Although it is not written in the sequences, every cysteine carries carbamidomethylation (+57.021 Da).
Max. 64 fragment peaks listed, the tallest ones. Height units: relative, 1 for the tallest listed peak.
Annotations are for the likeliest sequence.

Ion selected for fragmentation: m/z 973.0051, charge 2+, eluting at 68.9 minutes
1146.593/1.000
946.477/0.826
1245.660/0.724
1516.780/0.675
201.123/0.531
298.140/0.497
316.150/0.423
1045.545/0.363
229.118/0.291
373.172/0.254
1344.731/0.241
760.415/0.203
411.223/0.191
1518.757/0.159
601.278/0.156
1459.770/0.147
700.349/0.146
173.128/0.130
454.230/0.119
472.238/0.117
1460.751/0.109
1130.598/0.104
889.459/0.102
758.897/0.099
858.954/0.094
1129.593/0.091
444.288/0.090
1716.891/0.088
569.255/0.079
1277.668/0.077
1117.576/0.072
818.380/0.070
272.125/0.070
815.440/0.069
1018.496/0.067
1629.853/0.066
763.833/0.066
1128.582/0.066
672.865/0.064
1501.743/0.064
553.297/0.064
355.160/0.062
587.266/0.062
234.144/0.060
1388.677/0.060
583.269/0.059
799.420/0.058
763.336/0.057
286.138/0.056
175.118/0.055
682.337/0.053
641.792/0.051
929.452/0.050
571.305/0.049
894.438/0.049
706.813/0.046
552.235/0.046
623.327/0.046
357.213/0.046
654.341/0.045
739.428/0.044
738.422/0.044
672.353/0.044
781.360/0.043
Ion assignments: y2 (234.144), y4 (444.288), y6 (760.415), y7 (889.459), y8 (946.477), y9 (1045.545), y10 (1146.593), y11 (1245.660), y11^2+ (623.327), y12 (1344.731), y12^2+ (672.865), y13 (1459.770), y14 (1516.780), y14^2+ (758.897), y15 (1629.853), y15^2+ (815.440), y16 (1716.891), y16^2+ (858.954), b2 (229.118), b3 (316.150), b6 (601.278), b7 (700.349), b8 (799.420), b14 (1501.743), y8-NH3 (929.452), y10-H2O (1128.582), b3-H2O (298.140), b4-H2O (411.223), b6-H2O (583.269), b7-H2O (682.337), a2 (201.123), a7 (672.353), internal GDV (272.125), internal IGD (286.138), internal VTVG (357.213), internal SIGD (373.172)
First choice: DISIGDVVTVGECRPLSK [0.99]
Molecular formula: C82H141N23O29S | Error: -1.5 ppm | Matched intensity: 80% | Backbone bonds with an ion: 13 of 17 | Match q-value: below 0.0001 | Precursor neutral mass: 1943.996 Da | Order taken from the database: D1-I2, C13-R14, P15-L16, S17-K18
Likely also present: TRHQEEIEEEENLFYEVHEVVVR (3+), giving y1 (175.118), y6 (738.422), b6 (781.360), b7 (894.438), y9 (1129.593)

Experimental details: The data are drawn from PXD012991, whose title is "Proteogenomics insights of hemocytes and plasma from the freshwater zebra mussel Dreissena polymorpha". organism=Dreissena polymorpha. Protease for the digest: trypsin. Instrument | Q Exactive.